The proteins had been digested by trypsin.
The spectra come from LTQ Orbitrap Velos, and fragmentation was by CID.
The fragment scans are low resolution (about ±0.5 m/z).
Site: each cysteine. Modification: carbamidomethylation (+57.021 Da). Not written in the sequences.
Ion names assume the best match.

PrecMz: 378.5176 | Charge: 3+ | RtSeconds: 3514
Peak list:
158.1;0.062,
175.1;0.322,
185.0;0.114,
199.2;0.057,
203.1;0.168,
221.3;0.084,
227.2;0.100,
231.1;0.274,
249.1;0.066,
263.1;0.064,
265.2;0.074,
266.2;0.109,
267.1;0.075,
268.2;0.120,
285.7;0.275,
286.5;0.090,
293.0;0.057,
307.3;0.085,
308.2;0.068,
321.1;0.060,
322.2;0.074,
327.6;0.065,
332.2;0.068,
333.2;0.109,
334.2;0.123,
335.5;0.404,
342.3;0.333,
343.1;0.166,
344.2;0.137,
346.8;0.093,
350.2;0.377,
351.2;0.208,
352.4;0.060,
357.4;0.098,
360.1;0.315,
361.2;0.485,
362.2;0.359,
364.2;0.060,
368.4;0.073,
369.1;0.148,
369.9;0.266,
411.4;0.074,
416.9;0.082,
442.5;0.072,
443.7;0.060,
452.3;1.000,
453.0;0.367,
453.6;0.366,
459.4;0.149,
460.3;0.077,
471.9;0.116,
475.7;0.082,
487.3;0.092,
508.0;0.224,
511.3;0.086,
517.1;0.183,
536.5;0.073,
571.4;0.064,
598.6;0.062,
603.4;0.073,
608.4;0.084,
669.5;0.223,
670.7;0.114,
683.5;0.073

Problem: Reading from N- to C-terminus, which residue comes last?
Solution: It is arginine (R).

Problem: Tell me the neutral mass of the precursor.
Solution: 1132.531 Da, obtained as 3 × (m/z − 1.00728).

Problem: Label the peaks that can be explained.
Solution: y1 at 175.1, y3 at 459.4, y6++ at 416.9, y7++ at 452.3, y8++ at 517.1, b2 at 231.1, y1-NH3 at 158.1, a2 at 203.1

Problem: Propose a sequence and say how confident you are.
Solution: TEAMEIFHR
Certainty: near certain

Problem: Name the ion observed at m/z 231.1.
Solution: You are looking at b2 at m/z 231.1, which corresponds to the first 2 residues (TE), charge 1+.